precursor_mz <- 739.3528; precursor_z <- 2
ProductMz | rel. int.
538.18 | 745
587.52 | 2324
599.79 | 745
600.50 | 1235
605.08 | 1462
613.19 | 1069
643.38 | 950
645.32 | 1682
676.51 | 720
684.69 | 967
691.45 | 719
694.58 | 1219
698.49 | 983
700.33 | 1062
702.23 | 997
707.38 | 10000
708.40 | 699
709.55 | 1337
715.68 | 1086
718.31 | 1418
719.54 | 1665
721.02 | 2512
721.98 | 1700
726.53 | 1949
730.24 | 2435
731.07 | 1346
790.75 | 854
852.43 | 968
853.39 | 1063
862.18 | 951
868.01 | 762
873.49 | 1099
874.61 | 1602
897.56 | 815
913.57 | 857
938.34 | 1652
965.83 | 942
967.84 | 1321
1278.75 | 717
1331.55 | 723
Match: (ac)-M(ox)DHYLSVAVDAAK - confident
Mods: acetylation on the N-terminus and oxidation on M1 | Elemental formula: C64H100N16O22S | Bond coverage: 4 of 12 | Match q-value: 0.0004 | Protein: Inositol-1-monophosphatase (KP509_30G067000, A0A8T2R542) | Position in protein: 1-13 | Taxon: Ceratopteris richardii
Labelled peaks: y9 at 873.49; y11++ at 587.52; b4 at 605.08; b5 at 718.31; b12 at 1331.55; b5-H2O at 700.33; prec-H2O++ at 730.24

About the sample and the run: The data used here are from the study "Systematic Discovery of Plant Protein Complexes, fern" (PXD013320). The sample is from Ceratopteris richardii. The sample: run type: fraction series; material: frond extract; extract: native extract, size exclusion chromatography. The digestion used trypsin. The mass spectrometer was Orbitrap Fusion. Expect fragment mass errors of up to 0.5 m/z.